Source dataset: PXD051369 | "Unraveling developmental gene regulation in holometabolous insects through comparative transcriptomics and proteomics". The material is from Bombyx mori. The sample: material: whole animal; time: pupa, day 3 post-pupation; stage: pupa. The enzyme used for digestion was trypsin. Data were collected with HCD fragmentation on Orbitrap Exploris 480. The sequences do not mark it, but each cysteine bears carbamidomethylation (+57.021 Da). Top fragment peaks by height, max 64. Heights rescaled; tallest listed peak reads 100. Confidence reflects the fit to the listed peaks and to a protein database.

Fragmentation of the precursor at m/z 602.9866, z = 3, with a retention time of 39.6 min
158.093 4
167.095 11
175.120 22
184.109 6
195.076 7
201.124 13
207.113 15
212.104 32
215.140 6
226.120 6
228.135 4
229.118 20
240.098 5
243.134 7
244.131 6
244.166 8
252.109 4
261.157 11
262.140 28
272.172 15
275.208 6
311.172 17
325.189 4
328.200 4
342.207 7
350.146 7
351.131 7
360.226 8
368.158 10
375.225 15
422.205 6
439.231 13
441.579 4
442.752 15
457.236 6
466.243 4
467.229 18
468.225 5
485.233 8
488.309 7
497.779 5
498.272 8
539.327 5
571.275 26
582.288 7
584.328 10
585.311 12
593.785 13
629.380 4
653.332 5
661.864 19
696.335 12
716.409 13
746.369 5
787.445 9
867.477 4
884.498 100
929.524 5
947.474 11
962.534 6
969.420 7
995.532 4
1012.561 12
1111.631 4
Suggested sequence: NPSSVPNVQPASTQKPR (confident)
Molecular formula: C76H127N25O26 | Share of listed intensity explained: 54% | Bond coverage: 11 of 16 | Source protein: Eukaryotic translation initiation factor 4E-binding protein 2 (732945, Q1HQ08) | Residues: 82-98 | Residues the ladder does not order: N1-P2, S3-V5, T13-K15
Identified fragments: y_1-NH3 at 158.09, y_1 at 175.12, a_2 at 184.11, b_2-NH3 at 195.08, b_2 at 212.10, internal QP at 226.12, internal VQ at 228.14, y_2 at 272.17, internal VPN at 311.17, internal VQP at 325.19, b_4-H2O at 368.16, internal PNVQ at 439.23, y_8²⁺ at 442.75, b_5-H2O at 467.23, b_5 at 485.23, y_9-H2O²⁺ at 497.78, y_9-NH3²⁺ at 498.27, b_6 at 582.29, y_5 at 629.38, y_12²⁺ at 661.86, b_7 at 696.34, y_6 at 716.41, y_7 at 787.45, y_8-NH3 at 867.48, y_8 at 884.50, y_9-NH3 at 995.53, y_9 at 1012.56, y_10 at 1111.63